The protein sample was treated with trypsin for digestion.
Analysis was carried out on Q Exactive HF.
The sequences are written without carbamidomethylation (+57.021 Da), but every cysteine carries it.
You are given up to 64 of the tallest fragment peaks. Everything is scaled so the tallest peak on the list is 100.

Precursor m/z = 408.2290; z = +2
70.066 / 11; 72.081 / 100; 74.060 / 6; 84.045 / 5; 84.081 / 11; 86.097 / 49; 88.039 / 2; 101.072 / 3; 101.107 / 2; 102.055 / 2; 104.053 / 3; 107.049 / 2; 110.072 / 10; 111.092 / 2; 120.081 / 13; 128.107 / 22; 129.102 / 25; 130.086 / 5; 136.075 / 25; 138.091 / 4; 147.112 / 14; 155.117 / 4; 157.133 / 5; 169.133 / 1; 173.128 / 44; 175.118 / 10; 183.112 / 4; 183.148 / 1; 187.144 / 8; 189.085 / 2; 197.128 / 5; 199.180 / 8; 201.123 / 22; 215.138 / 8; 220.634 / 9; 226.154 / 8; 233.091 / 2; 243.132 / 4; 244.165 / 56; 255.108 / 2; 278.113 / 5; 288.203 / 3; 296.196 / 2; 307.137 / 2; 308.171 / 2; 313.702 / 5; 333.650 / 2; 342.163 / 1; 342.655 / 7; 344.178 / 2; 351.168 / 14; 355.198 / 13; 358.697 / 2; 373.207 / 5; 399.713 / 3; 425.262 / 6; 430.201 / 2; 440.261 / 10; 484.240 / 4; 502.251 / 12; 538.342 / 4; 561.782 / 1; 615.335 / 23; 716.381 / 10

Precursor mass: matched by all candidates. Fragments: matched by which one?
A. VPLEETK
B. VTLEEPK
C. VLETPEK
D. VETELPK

Final answer: B, VTLEEPK.

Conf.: 99%
Interpreted peaks:
* 70.07 = P immonium
* 72.08 = V immonium
* 74.06 = T immonium
* 84.05 = E-H2O immonium
* 84.08 = K-NH3 immonium
* 86.10 = L/I immonium
* 101.11 = K immonium
* 102.06 = E immonium
* 129.10 = y1-H2O
* 130.09 = y1-NH3
* 147.11 = y1
* 173.13 = a2
* 183.11 = b2-H2O
* 187.14 = int(TL-CO)
* 197.13 = int(TL-H2O)
* 201.12 = b2
* 215.14 = int(TL)
* 226.15 = y2-H2O
* 243.13 = int(LE)
* 244.17 = y2
* 296.20 = b3-H2O
* 308.17 = y5^2
* 344.18 = int(TLE)
* 355.20 = y3-H2O
* 358.70 = y6^2
* 373.21 = y3
* 399.71 = precursor-NH3^2
* 484.24 = y4-H2O
* 502.25 = y4
* 615.34 = y5
* 716.38 = y6